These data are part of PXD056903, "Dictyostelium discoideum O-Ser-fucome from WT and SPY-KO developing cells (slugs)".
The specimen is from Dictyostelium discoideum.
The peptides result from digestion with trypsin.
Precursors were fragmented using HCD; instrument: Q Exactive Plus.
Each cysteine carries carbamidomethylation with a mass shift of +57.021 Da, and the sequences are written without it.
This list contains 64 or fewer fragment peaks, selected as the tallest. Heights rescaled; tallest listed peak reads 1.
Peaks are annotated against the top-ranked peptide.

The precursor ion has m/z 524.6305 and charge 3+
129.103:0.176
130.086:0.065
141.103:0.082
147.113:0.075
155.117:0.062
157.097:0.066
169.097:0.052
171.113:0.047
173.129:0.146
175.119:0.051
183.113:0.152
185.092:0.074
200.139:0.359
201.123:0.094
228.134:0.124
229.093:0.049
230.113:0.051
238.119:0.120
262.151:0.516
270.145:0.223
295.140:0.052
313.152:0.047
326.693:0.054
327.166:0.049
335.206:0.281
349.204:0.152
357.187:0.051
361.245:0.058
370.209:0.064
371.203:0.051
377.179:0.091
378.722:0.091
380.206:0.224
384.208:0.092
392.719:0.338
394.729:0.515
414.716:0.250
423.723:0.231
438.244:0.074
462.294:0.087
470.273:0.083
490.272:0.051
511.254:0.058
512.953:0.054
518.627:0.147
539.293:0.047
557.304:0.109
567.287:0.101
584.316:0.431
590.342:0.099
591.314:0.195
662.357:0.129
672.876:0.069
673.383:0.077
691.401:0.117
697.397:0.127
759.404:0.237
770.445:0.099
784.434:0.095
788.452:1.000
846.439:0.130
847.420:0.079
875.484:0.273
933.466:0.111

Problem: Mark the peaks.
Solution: y1 147.11; y3 361.25; y4 462.29; y6 691.40; y7 788.45; y7 2+ 394.73; y8 875.48; y8 2+ 438.24; y12 2+ 672.88; b2 228.13; b4 470.27; b5 584.32; b6 697.40; b6 2+ 349.20; b7 784.43; b7 2+ 392.72; y1-H2O 129.10; y1-NH3 130.09; y6-H2O 673.38; y7-H2O 770.45; b5-NH3 567.29; b7-NH3 2+ 384.21; a2 200.14; parent-H2O 3+ 518.63; SP-CO internal 157.10; LS-CO internal 173.13; LS-H2O internal 183.11; SP internal 185.09; LS internal 201.12; NN internal 229.09; TQ internal 230.11; PTQ internal 327.17; KNN internal 357.19

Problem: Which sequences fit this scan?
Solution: NIKNNLSPTQTTLK
Posterior probability: 99%

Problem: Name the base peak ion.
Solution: mz=788.452; ion=y7; description=the last 7 residues (PTQTTLK), charge 1+

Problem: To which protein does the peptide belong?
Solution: Nuclear pore complex protein DDB_G0274915 (DDB_G0274915, Q555D2), residues 270 to 283.

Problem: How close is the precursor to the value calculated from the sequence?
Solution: The calculated value is m/z 524.6299, and the resulting error is +1.1 ppm.

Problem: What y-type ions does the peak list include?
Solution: y1, y3, y4, y6, y7, y8 and y12.